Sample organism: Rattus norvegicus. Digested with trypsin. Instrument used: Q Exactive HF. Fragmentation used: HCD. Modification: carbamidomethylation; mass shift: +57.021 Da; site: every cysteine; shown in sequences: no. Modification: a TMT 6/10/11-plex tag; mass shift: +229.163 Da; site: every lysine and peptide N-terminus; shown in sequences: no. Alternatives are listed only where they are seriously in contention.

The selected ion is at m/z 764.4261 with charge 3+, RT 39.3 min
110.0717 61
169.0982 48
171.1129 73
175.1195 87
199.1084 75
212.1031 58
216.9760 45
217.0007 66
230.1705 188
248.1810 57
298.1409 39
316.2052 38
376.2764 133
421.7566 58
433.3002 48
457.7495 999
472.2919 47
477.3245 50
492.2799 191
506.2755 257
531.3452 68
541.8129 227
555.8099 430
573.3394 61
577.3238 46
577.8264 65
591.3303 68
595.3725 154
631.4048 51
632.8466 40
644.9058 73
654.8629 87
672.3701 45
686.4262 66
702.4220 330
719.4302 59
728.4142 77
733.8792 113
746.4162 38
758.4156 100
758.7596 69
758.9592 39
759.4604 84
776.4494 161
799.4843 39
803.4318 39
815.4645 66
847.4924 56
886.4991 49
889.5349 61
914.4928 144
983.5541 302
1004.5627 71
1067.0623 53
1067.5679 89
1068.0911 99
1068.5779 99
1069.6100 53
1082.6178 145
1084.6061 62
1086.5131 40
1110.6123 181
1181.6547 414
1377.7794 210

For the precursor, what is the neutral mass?
By the relation M = (m/z − 1.00728) × 3, M is 2290.256 Da.

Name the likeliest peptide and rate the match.
RVGEQDPVPTPAELTSPIR (99%)

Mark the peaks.
457.7495 b6²⁺
555.8099 b8²⁺
1181.6547 y11
983.5541 y9
506.2755 b7²⁺
1377.7794 y13
492.2799 y9²⁺
230.1705 intact tag
1110.6123 b8
1082.6178 a8
914.4928 b6
758.4156 parent-H2O³⁺
1068.5779 y10-NH3 13C
1067.5679 y10-NH3
654.8629 b10²⁺
175.1195 y1
199.1084 PT internal
171.1129 PT-CO internal
591.3303 y11²⁺
686.4262 y6
815.4645 y7
1084.6061 y10
573.3394 y5
886.4991 y8
169.0982 PA internal
472.2919 y4
298.1409 PAE internal
803.4318 b13²⁺

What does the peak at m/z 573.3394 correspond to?
The peak at m/z 573.3394 comes from y5, that is, the last 5 residues (TSPIR), charge 1+.

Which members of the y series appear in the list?
y1, y4, y5, y6, y7, y8, y9, y10, y11 and y13.

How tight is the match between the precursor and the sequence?
+3.5 ppm, based on a calculated m/z of 764.4234.

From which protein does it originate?
RCG57450 (rCG_57450, A6JH59), residues 171 to 189; the same sequence is also encoded elsewhere (other genes: 1).